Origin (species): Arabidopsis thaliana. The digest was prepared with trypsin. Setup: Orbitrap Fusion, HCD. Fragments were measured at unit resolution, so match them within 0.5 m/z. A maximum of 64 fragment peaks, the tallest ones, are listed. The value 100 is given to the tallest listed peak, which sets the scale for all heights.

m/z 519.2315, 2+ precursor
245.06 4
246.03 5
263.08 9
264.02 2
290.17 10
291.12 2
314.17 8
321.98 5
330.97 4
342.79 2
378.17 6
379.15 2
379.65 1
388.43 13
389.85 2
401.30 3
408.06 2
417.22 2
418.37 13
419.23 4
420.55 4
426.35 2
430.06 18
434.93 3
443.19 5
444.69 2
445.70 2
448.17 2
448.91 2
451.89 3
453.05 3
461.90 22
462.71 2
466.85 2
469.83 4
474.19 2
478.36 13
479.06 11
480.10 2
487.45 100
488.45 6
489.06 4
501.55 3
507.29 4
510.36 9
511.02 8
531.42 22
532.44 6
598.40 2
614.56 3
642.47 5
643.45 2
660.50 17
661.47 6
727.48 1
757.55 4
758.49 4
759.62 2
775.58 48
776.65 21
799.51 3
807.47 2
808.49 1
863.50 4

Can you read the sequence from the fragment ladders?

The neutral mass is 1036.448 Da for the 2+ precursor at m/z 519.2315.

The y-ion series, read from the C-terminus, with a start of 19.018 (water plus a proton):
y2 290.17: +271.15 = a gap that may be D + R (this step gives no order)
y3 418.37: +128.20 = K/Q
y4 531.42: +113.05 = L/I
y5 660.50: +129.08 = E
y6 775.58: +115.08 = D
Last y ion to whole peptide (MH+): 261.88 = a gap that may be D + F, or D + M(+15.99), or M + M, or V + Y (this step gives no order)

We read the b series from the N-terminus, starting from a proton (1.007):
b2 263.08: +262.07 = a gap that may be D + F, or D + M(+15.99), or M + M, or V + Y (this step gives no order)
b3 378.17: +115.09 = D
b4 507.29: +129.12 = E
b ion 863.50: +356.21 = residues left unassigned
The last b ion falls 155.95 short of MH+ minus water, which corresponds to R

Joining the ladders at b 863.50 and y 290.17: 115.21 = D

Partial sequence: [262.07]DEL(K/Q)DR. L = Leu or Ile.

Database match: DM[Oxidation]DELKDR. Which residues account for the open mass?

DM[Oxidation] weighs 262.062, for the gap of 262.07.
Peptide mass: 1036.450 Da (calculated).

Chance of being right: 0.99
Identified fragments: b2-H2O = 245.06; b2 = 263.08; y2 = 290.17; b3 = 378.17; b3 iso1 = 379.15; y6²⁺ = 388.43; y3-NH3 = 401.30; y3 = 418.37; y3 iso1 = 419.23; y7²⁺ = 461.90; b4 = 507.29; precursor-H2O²⁺ = 510.36; y4 = 531.42; y4 iso1 = 532.44; y5-H2O = 642.47; y5 = 660.50; y5 iso1 = 661.47; y6-H2O = 757.55; y6-NH3 = 758.49; y6-NH3 iso1 = 759.62; y6 = 775.58; y6 iso1 = 776.65; b7 = 863.50